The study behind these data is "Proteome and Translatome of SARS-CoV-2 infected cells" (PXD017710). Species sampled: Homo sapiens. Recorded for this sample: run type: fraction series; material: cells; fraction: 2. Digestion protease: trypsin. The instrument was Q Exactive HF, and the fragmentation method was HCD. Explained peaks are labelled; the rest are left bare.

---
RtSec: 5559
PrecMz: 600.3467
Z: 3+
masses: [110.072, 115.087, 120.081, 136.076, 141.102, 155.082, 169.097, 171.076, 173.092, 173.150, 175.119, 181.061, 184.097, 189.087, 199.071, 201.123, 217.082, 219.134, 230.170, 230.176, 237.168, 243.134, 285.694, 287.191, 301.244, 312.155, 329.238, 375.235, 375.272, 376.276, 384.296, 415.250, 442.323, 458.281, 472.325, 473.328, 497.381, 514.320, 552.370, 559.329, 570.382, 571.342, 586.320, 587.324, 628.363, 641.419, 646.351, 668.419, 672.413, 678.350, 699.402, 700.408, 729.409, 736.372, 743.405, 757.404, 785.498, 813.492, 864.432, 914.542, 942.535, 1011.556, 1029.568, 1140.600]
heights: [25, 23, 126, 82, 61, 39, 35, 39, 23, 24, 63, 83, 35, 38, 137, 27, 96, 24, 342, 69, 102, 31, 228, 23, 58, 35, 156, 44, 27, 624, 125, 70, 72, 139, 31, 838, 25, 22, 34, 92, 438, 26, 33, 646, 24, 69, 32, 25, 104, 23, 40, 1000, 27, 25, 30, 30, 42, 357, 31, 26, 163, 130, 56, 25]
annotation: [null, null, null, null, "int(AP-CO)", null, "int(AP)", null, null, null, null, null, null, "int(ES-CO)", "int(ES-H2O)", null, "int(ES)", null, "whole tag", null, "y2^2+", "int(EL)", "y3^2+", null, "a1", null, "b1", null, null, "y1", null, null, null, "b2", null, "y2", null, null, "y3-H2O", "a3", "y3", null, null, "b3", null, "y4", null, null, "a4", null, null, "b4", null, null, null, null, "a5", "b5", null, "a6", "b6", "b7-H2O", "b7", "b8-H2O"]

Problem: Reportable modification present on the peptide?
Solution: Yes, modified as follows: a TMT 6/10/11-plex tag on the N-terminus and a TMT 6/10/11-plex tag on K12.

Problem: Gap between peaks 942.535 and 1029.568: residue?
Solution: Gap: 87.033 | Match: serine (S) | Residue mass: 87.032

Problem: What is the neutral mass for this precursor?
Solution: Mass (neutral) 1798.018 Da, computed as (m/z − 1.00728) × 3.

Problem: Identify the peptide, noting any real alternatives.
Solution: (tmt)-VEELIESEAPPK(tmt)
How sure: confident
Lower-ranked matches: -

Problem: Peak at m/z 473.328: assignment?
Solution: The ion at m/z 473.328 is y2, corresponding to the last 2 residues (PK), charge 1+.

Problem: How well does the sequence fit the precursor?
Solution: The calculated value is m/z 600.3449, and the resulting error is +2.9 ppm.